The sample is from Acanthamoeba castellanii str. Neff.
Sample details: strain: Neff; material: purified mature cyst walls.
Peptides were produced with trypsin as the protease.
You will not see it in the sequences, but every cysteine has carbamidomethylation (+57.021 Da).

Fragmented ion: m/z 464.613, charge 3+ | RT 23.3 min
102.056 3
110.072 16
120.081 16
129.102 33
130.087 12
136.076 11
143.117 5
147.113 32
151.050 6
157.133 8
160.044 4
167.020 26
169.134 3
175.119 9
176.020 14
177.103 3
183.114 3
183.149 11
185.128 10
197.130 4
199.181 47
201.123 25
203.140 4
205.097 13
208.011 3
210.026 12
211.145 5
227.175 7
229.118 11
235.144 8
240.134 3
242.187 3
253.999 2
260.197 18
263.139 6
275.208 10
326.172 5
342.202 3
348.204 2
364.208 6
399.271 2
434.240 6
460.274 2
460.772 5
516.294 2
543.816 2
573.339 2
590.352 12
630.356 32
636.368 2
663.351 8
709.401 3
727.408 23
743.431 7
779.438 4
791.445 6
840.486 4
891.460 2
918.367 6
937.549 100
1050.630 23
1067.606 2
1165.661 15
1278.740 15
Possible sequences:
1. IIDLPIHSVEKK, 99%
Molecular formula: C64H110N16O18
Calculated monoisotopic mass: 1390.8184 Da
Matched intensity: 60%
Cleavages seen: 9 of 11
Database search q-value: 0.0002
Protein match: PCI domain containing protein (ACA1_294920, L8HJQ1)
Observed mass: 1390.817 Da
Order not fixed by the main ion series: S8-E10
Peaks accounted for:
102.056 3 imm. E
110.072 16 imm. H
120.081 16 none
129.102 33 y1-18
130.087 12 y1-17
136.076 11 none
143.117 5 none
147.113 32 y1
151.050 6 none
157.133 8 none
160.044 4 none
167.020 26 none
169.134 3 none
175.119 9 none
176.020 14 none
177.103 3 none
183.114 3 none
183.149 11 internal LP-28
185.128 10 none
197.130 4 none
199.181 47 a2
201.123 25 internal ID-28
203.140 4 none
205.097 13 none
208.011 3 none
210.026 12 none
211.145 5 internal LP
227.175 7 b2
229.118 11 internal ID
235.144 8 none
240.134 3 none
242.187 3 none
253.999 2 none
260.197 18 none
263.139 6 none
275.208 10 y2
326.172 5 internal DLP
342.202 3 b3
348.204 2 internal PIH
364.208 6 y6(2+)
399.271 2 none
434.240 6 none
460.274 2 y8-18(2+)
460.772 5 none
516.294 2 none
543.816 2 none
573.339 2 none
590.352 12 y5
630.356 32 none
636.368 2 none
663.351 8 none
709.401 3 y6-18
727.408 23 y6
743.431 7 none
779.438 4 none
791.445 6 none
840.486 4 y7
891.460 2 none
918.367 6 none
937.549 100 y8
1050.630 23 y9
1067.606 2 none
1165.661 15 y10
1278.740 15 y11